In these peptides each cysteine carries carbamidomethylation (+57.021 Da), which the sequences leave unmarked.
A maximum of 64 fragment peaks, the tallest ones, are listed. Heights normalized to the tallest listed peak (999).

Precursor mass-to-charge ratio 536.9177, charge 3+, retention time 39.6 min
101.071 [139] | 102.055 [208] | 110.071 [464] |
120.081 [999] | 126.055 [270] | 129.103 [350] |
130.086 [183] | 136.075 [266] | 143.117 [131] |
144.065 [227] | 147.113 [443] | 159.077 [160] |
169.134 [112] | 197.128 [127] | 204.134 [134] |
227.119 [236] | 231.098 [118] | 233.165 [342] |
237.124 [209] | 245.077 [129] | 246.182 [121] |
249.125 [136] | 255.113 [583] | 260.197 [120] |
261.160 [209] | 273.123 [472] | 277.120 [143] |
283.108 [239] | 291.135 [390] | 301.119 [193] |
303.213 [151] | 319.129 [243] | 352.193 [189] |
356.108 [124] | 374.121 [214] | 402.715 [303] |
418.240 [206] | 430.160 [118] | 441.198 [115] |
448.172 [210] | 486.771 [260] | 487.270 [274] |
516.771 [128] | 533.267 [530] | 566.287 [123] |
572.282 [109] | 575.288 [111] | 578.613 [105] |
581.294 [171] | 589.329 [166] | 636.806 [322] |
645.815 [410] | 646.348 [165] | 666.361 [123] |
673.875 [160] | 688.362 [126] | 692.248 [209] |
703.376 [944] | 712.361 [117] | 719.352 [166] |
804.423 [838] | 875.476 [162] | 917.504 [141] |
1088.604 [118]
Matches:
- (ac)-EFEEDLTGIDDRK [99%]
PTMs: acetylation on the N-terminus
Theoretical neutral mass: 1607.7315 Da
Intensity explained: 60%
Source protein: Retinol-binding protein 1 (RBP1, P09455)
Residues: 70-82
Organism: Homo sapiens
Precursor neutral mass: 1607.731 Da
Interpreted peaks:
101.071 [139] ? | 102.055 [208] imm. E | 110.071 [464] ? |
120.081 [999] imm. F | 126.055 [270] ? | 129.103 [350] y1-H2O |
130.086 [183] y1-NH3 | 136.075 [266] ? | 143.117 [131] ? |
144.065 [227] a1 | 147.113 [443] y1 | 159.077 [160] internal TG |
169.134 [112] ? | 197.128 [127] ? | 204.134 [134] ? |
227.119 [236] ? | 231.098 [118] ? | 233.165 [342] ? |
237.124 [209] ? | 245.077 [129] internal ED | 246.182 [121] ? |
249.125 [136] internal FE-CO | 255.113 [583] ? | 260.197 [120] ? |
261.160 [209] ? | 273.123 [472] ? | 277.120 [143] internal FE |
283.108 [239] ? | 291.135 [390] a2 | 301.119 [193] b2-H2O |
303.213 [151] y2 | 319.129 [243] b2 | 352.193 [189] y6++ |
356.108 [124] internal EED-H2O | 374.121 [214] internal EED | 402.715 [303] y7++ |
418.240 [206] y3 | 430.160 [118] b3-H2O | 441.198 [115] ? |
448.172 [210] b3 | 486.771 [260] ? | 487.270 [274] ? |
516.771 [128] y9++ | 533.267 [530] y4 | 566.287 [123] ? |
572.282 [109] y10-H2O++ | 575.288 [111] ? | 578.613 [105] ? |
581.294 [171] y10++ | 589.329 [166] ? | 636.806 [322] y11-H2O++ |
645.815 [410] y11++ | 646.348 [165] y5 | 666.361 [123] ? |
673.875 [160] ? | 688.362 [126] ? | 692.248 [209] b5 |
703.376 [944] y6 | 712.361 [117] ? | 719.352 [166] y12++ |
804.423 [838] y7 | 875.476 [162] ? | 917.504 [141] y8 |
1088.604 [118] ?

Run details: Sample origin: Homo sapiens. The protease used was trypsin. Fragmentation mode: HCD.